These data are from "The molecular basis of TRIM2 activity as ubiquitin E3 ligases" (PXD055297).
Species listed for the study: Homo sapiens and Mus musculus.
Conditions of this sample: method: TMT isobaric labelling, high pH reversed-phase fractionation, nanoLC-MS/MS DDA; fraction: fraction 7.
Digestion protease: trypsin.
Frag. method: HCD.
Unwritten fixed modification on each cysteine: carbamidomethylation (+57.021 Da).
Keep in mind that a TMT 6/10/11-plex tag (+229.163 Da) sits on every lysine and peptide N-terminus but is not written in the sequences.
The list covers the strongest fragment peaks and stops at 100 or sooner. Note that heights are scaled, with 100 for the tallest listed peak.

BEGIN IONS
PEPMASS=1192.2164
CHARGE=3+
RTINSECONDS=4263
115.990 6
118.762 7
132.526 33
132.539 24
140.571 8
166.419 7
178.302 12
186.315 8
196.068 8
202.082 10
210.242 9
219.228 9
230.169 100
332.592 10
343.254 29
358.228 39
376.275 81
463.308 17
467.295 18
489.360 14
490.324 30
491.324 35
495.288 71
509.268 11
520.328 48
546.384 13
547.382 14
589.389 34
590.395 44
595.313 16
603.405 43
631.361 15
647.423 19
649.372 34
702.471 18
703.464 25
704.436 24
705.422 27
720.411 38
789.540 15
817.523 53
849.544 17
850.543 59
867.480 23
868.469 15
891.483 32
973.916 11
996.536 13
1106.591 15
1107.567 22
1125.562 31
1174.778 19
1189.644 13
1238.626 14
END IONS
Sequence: QHPLADGSATM[Oxidation]EDMNEYSNIEEFAEGSK, 55%; else QHPLADGSATMEDM[Oxidation]NEYSNIEEFAEGSK, 45%
Localization is not certain.
Organism: Mus musculus
Ions assigned (first sequence): 376.275: y1; 463.308: y2; 520.328: y3; 649.372: y4; 720.411: y5; 867.480: y6; 1125.562: y8; 1238.626: y9; 358.228: b1; 495.288: b2; 705.422: b4; 891.483: b6; 1106.591: b9; 631.361: y4-H2O; 1107.567: y8-H2O; 509.268: b8-H2O++; 595.313: b10-H2O++; 467.295: a2; 202.082: internal SN; 230.169: intact tag